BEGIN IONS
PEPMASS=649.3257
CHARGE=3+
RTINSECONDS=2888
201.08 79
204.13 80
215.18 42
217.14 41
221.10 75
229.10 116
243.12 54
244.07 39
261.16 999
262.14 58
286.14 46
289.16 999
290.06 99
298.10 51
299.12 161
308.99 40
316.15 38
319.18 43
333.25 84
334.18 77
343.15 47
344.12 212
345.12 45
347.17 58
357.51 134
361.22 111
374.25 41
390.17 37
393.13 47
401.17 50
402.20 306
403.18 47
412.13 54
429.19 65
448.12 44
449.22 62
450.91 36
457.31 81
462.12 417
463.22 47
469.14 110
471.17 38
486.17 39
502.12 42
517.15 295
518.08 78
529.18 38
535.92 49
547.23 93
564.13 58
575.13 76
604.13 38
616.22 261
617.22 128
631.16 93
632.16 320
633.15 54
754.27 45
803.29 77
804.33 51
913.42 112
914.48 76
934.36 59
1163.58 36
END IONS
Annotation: y2 333.25, y3 448.12, y6 803.29, y6++ 402.20, y7 934.36, y8++ 517.15, b3 401.17, b3++ 201.08, b4 502.12, b5 616.22, b6++ 357.51, b8 913.42, b8++ 457.31, y2-NH3 316.15, y6 isotope 804.33, b8 isotope 914.48
Proposed sequence: RPFTNPAEVMNQLDWK
Confidence: confident, 99%
Alternative assignments: n/a
Modified residues: none
Formula: C87H132N24O25S
Error: +1.9 ppm
Organism: Bacillus subtilis
Observed mass: 1944.955 Da

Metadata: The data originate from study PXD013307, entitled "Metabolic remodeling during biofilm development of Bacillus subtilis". Sample species: Bacillus subtilis subsp. subtilis NCIB 3610 = ATCC 6051 = DSM 10. Sample details: strain: NCIB 3610; material: pellicle biofilm cells; time: 32 h. Enzymatic digestion was performed using trypsin. The fragments were produced by HCD. Fragments were measured at unit resolution, so match them within 0.5 m/z.